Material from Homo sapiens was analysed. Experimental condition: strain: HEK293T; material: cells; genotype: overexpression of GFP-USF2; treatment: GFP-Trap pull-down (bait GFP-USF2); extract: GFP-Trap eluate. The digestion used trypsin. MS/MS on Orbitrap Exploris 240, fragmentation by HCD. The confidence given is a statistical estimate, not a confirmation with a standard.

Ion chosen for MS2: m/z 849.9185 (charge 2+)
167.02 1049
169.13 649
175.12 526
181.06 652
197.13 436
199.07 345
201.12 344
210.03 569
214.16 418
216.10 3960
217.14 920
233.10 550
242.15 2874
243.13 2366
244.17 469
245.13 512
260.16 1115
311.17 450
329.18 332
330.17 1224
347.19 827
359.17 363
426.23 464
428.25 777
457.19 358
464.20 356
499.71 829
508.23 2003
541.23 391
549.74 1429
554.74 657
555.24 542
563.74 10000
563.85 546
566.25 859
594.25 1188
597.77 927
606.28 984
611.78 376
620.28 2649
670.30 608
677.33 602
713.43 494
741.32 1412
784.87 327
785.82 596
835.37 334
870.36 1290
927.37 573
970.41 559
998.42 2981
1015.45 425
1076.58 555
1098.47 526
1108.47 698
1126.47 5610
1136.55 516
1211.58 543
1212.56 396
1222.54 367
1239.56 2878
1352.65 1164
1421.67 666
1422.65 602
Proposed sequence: MTSHHFEGAQILSQL, confident
Calculated mass: 1697.8195 Da | Precursor error: +1.7 ppm | Share of listed intensity explained: 69% | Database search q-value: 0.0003 | From protein: Unconventional myosin-VI (MYO6, Q9UM54) | Neutral mass: 1697.822 Da | Order not shown by the fragments: M1-T2, S3-H4, Q14-L15
Fragment annotation: y2 +QL (260.16) | y3 +S (347.19) | b2 +MT (233.10) | b4 +SH (457.19) | b5 +H (594.25) | b6 +F (741.32) | b7 +E (870.36) | b8 +G (927.37) | b8^2 (464.20) | b9 +A (998.42) | b9^2 (499.71) | b10 +Q (1126.47) | b10^2 (563.74) | b11 +I (1239.56) | b11^2 (620.28) | b12 +L (1352.65) | y2-H2O (242.15) | y2-NH3 (243.13) | y3-H2O (329.18) | y3-NH3 (330.17) | b10-H2O (1108.47) | b10-H2O^2 (554.74) | b11-NH3 (1222.54) | b11-NH3^2 (611.78) | b13-H2O (1421.67) | b13-NH3 (1422.65) | a5 (566.25) | LS internal (201.12) | SQ internal (216.10)